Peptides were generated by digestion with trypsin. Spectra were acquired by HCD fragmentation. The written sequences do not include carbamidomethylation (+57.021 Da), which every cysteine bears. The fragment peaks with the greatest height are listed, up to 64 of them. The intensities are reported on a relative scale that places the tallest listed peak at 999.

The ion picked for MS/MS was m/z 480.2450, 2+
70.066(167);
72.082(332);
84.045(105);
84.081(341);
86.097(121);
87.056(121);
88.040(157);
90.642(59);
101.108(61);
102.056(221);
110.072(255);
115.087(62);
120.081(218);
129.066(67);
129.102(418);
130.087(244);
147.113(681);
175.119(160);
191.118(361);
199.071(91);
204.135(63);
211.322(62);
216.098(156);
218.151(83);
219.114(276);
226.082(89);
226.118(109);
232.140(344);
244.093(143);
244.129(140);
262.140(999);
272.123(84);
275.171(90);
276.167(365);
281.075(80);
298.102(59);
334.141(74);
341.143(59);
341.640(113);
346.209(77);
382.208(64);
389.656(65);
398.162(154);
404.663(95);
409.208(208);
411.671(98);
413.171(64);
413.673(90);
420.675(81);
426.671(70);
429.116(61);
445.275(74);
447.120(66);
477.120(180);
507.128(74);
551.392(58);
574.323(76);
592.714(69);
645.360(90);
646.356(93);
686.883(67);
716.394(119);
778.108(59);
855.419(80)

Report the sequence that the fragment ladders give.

In neutral form, the 2+ precursor at m/z 480.2450 has a mass of 958.475 Da.

Here is the y series, read from the C-terminus and starting from water plus a proton (19.018):
y1 147.113: +128.095 = K
y2 275.171: +128.058 = Q
y3 346.209: +71.038 = A
y4 445.275: +99.066 = V
y5 574.323: +129.048 = E
y6 645.360: +71.037 = A
y7 716.394: +71.034 = A
Whole peptide (MH+) minus the last y ion: 243.09 = possibly D + Q, or E + N, or G + W

From these steps alone: [243.09 Da]AAEVAQK.

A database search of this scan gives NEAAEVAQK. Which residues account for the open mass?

243.09 Da is NE, whose residues add up to 243.086.
Whole peptide: calculated 958.472 Da, measured 958.475.

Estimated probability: 99%
Ion assignments: y1+ at 147.113, y2+ at 275.171, y3+ at 346.209, y4+ at 445.275, y5+ at 574.323, y6+ at 645.360, y7+ at 716.394, b2+ at 244.093, y1-H2O+ at 129.102, y1-NH3+ at 130.087, b2-H2O+ at 226.082, b3-NH3+ at 298.102, a1+ at 87.056, a2+ at 216.098, int. EAA at 272.123, Imm-V at 72.082, Imm-E-H2O at 84.045, Imm-K-NH3 at 84.081, Imm-K at 101.108, Imm-E at 102.056